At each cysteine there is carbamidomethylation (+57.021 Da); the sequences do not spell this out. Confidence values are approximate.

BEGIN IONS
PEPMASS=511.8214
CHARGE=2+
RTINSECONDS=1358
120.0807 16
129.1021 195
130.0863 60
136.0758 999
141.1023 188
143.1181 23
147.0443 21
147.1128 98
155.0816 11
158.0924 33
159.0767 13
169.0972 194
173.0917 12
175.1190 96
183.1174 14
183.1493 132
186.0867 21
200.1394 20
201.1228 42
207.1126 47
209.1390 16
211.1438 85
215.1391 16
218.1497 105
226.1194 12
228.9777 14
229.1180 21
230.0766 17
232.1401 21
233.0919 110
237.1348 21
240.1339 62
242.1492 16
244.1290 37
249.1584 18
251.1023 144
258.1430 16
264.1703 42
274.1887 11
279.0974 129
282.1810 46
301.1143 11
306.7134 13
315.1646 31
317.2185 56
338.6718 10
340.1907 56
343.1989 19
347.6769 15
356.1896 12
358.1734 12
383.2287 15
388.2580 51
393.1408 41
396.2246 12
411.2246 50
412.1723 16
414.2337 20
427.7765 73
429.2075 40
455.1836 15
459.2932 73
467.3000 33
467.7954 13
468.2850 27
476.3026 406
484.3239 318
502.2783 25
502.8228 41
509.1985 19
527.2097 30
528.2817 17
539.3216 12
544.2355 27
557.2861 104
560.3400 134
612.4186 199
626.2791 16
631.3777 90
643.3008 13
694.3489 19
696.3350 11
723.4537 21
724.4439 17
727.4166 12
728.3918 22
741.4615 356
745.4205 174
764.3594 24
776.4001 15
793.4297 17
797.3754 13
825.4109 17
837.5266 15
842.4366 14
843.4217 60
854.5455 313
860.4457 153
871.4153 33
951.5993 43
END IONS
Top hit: APLEKPIVR (prob. 0.99)
Molecular formula: C47H83N13O12
Error: -0.2 ppm
Share of listed intensity explained: 37%
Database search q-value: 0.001
Order not fixed by the main ion series: P6-I7
Explained peaks: 476.3026 (y8^2); 741.4615 (y6); 484.3239 (y4); 854.5455 (y7); 612.4186 (y5); 169.0972 (b2); 141.1023 (a2); 175.1190 (y1); 427.7765 (y7^2); 411.2246 (b4); 282.1810 (b3); 951.5993 (y8); 264.1703 (b3-H2O); 467.3000 (y4-NH3); 158.0924 (y1-NH3); 468.2850 (int(PLEK)); 723.4537 (y6-H2O); 383.2287 (a4); 837.5266 (y7-NH3); 306.7134 (y5^2); 539.3216 (b5); 274.1887 (y2)

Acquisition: Sample details: organism: Metallosphaera javensis; material: whole cells; treatment: none (host monoculture). Proteins were cut into peptides with trypsin. Fragment spectra were generated by HCD and measured on Orbitrap Exploris 480.